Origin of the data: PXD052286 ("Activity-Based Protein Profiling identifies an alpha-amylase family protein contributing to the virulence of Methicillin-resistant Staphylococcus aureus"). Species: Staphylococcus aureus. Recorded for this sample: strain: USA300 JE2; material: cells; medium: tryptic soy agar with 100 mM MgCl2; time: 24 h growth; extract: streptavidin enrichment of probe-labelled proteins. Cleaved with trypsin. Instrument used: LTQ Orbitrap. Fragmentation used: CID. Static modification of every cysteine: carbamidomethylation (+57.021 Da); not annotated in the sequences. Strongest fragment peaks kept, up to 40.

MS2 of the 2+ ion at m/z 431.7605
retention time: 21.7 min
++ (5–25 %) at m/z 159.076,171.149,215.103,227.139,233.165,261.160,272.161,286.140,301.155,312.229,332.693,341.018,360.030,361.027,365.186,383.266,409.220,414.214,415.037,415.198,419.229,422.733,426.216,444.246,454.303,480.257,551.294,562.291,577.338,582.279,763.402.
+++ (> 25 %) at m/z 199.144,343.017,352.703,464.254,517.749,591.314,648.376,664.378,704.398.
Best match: VVLAAAYR (confidence 99%)
Elemental formula: C40H67N11O10; Mass error: -0.9 ppm; Share of listed intensity explained: 31%; Backbone bonds with an ion: 4 of 7; Residues the ladder does not order: A6-R8
Identified fragments: 171.149 is a2, 199.144 is b2, 312.229 is b3, 332.693 is y6^2, 383.266 is b4, 409.220 is y3, 454.303 is b5, 480.257 is y4, 551.294 is y5, 664.378 is y6